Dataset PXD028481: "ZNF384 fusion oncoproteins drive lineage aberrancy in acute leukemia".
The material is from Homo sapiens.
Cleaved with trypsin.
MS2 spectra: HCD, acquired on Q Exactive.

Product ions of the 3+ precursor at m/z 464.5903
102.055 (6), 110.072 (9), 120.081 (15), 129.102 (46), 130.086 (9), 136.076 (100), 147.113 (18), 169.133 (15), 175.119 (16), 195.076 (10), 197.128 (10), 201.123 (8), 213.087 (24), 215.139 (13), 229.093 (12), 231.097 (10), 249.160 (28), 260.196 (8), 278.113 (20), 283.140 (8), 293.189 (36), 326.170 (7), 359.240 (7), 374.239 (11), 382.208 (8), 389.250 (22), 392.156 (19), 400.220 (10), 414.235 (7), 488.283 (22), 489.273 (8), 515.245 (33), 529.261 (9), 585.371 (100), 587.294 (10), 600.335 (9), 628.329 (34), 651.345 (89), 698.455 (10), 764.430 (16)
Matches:
1) GDKVDILYNNIK (firm)
PTMs: none
Molecular formula: C62H102N16O20
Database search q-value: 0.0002
Protein match: FACT complex subunit SPT16 (SUPT16H, Q9Y5B9)
Organism: Homo sapiens
Residues whose order the peaks leave open: G1-V4
Peaks accounted for: 136.08 imm(Y), 651.35 y5, 129.10 y1-H2O, 628.33 b6, 515.25 b5, 488.28 y4, 278.11 YN internal, 392.16 YNN internal, 147.11 y1, 764.43 y6, 229.09 NN internal, 374.24 y3, 400.22 b4, 130.09 y1-NH3, 600.34 a6, 283.14 b3-H2O, 260.20 y2, 382.21 b4-H2O